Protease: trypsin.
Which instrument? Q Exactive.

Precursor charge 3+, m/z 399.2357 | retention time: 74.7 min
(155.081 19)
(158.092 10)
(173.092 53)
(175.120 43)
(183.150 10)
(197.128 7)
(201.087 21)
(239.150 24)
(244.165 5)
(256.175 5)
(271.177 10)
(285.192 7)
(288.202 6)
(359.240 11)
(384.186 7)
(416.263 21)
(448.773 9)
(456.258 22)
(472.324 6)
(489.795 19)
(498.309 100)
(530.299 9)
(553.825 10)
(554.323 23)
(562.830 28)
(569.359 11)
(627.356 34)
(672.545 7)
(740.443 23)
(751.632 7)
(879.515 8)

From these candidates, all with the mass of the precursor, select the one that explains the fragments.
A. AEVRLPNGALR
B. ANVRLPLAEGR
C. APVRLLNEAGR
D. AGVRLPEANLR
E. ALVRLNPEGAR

A, AEVRLPNGALR.

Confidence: very high
Annotated peaks:
- y1-17, 158.092
- a2, 173.092
- y1, 175.120
- b2, 201.087
- internal VR, 256.175
- y2-17, 271.177
- y2, 288.202
- y3, 359.240
- y4, 416.263
- y8^2, 448.773
- b4, 456.258
- y9-17^2, 489.795
- y9^2, 498.309
- y5, 530.299
- y10-18^2, 553.825
- y10-17^2, 554.323
- y10^2, 562.830
- y6, 627.356
- y7, 740.443
- y8-17, 879.515